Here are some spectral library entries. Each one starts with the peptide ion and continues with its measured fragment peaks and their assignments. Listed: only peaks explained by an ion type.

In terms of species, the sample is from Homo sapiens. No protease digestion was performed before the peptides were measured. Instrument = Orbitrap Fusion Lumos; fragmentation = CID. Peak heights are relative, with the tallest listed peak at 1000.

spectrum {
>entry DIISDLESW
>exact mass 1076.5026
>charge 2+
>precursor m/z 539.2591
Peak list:
    (201.124 410) a2
    (205.098 122) y1
    (229.119 130) b2
    (292.130 703) y2
    (342.204 352) b3
    (421.171 514) y3
    (516.250 231) y4-H2O
    (657.347 709) b6
    (718.301 110) y6-H2O
    (736.316 370) y6
    (786.391 1000) b7
    (831.394 115) y7-H2O
    (849.401 367) y7
    (873.426 557) b8
}
Reliability: 99%

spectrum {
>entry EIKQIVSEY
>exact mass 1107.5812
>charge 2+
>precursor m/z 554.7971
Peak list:
    (182.081 138) y1
    (189.087 20) internal SE-CO
    (217.081 172) internal SE
    (293.112 130) y2-H2O
    (311.123 42) y2
    (353.216 19) b3-H2O
    (380.144 70) y3-H2O
    (398.155 720) y3
    (455.253 53) b8-H2O++
    (464.258 82) b8++
    (469.312 51) internal KQIV
    (497.224 255) y4
    (594.361 190) b5-H2O
    (612.370 48) b5
    (693.429 1000) b6-H2O
    (711.439 311) b6
    (738.367 78) y6
    (780.461 145) b7-H2O
    (798.471 27) b7
    (866.456 109) y7
    (909.504 359) b8-H2O
    (927.514 117) b8
}
Reliability: 99%

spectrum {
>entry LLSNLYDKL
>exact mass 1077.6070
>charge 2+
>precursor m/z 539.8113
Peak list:
    (199.181 138) a2
    (227.176 146) b2
    (260.197 47) y2
    (375.225 27) y3
    (407.195 48) internal YDK
    (417.724 69) y7-H2O++
    (428.254 24) b4
    (521.262 1000) y4-NH3
    (704.398 25) b6
    (765.418 48) y6
    (819.428 78) b7
    (852.449 759) y7
    (947.522 150) b8
}
Reliability: 99%

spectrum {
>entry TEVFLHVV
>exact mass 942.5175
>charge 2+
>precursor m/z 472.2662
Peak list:
    (203.102 208) a2
    (231.097 498) b2
    (251.149 24) internal LH
    (330.165 177) b3
    (350.218 59) internal LHV
    (354.213 86) y3
    (413.724 35) b7++
    (467.298 25) y4
    (590.316 29) b5
    (614.365 416) y5
    (713.434 1000) y6
    (727.377 87) b6
    (826.443 46) b7
}
Reliability: 99%

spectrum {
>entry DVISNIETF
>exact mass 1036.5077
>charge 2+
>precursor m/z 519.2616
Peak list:
    (166.087 167) y1
    (187.108 336) a2
    (215.103 248) b2
    (231.098 16) internal ET
    (249.124 22) y2-H2O
    (267.134 370) y2
    (328.187 249) b3
    (344.182 18) internal IET
    (378.167 186) y3-H2O
    (396.177 660) y3
    (397.209 17) b4-H2O
    (415.220 66) b4
    (491.251 136) y4-H2O
    (511.253 13) b5-H2O
    (529.263 80) b5
    (605.295 34) y5-H2O
    (614.352 13) a6
    (623.306 52) y5
    (625.321 95) b6-NH3
    (642.348 1000) b6
    (692.327 247) y6-H2O
    (710.338 309) y6
    (753.379 17) b7-H2O
    (754.364 59) b7-NH3
    (771.391 399) b7
    (805.412 624) y7-H2O
    (823.423 168) y7
    (854.428 46) b8-H2O
    (855.414 113) b8-NH3
    (872.439 419) b8
}
Reliability: 99%

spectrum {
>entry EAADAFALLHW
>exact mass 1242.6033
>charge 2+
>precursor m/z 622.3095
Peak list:
    (205.098 333) y1
    (342.156 1000) y2
    (369.141 291) b4-H2O
    (440.179 555) b5-H2O
    (455.239 515) y3
    (568.326 894) y4
    (587.248 515) b6-H2O
    (605.253 145) b6
    (639.363 807) y5
    (658.288 435) b7-H2O
    (771.369 416) b8-H2O
    (786.434 632) y6
    (884.454 418) b9-H2O
    (902.463 316) b9
    (1021.513 445) b10-H2O
    (1039.530 832) b10
}
Reliability: 99%